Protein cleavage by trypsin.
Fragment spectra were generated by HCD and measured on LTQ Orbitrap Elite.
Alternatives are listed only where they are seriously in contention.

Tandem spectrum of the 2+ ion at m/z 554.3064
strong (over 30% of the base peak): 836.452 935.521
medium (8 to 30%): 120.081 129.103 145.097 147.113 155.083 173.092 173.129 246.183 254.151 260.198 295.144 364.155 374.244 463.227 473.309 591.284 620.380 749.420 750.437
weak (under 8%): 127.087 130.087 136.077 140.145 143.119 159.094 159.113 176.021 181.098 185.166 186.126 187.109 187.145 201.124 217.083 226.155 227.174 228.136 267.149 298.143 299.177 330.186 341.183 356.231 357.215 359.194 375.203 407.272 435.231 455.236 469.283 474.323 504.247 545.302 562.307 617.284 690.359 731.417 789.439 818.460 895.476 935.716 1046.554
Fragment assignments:
m/z 120.081: imm F
m/z 129.103: y1-18
m/z 130.087: y1-17
m/z 145.097: a2
m/z 147.113: y1
m/z 155.083: b2-18
m/z 159.113: internal VS-28
m/z 173.092: b2
m/z 173.129: internal TV-28
m/z 187.109: internal VS
m/z 201.124: internal TV
m/z 217.083: internal SE
m/z 228.136: internal VQ
m/z 246.183: y2
m/z 254.151: b3-18
m/z 341.183: b4-18
m/z 356.231: y3-18
m/z 357.215: y3-17
m/z 359.194: b4
m/z 374.244: y3
m/z 375.203: internal FVQ
m/z 473.309: y4
m/z 504.247: internal EFVQ
m/z 545.302: prec-18^2+
m/z 620.380: y5
m/z 731.417: y6-18
m/z 749.420: y6
m/z 836.452: y7
m/z 935.521: y8
Peptide candidates:
* ATVSEFVQVK	almost certain, 99%
Formula: C50H82N12O16 | Calculated monoisotopic mass: 1106.5972 Da | Mass error: +1.0 ppm | Explained intensity: 69% | Bonds covered: 8 of 9 | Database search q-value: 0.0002 | Stretches of unproven order: A1-T2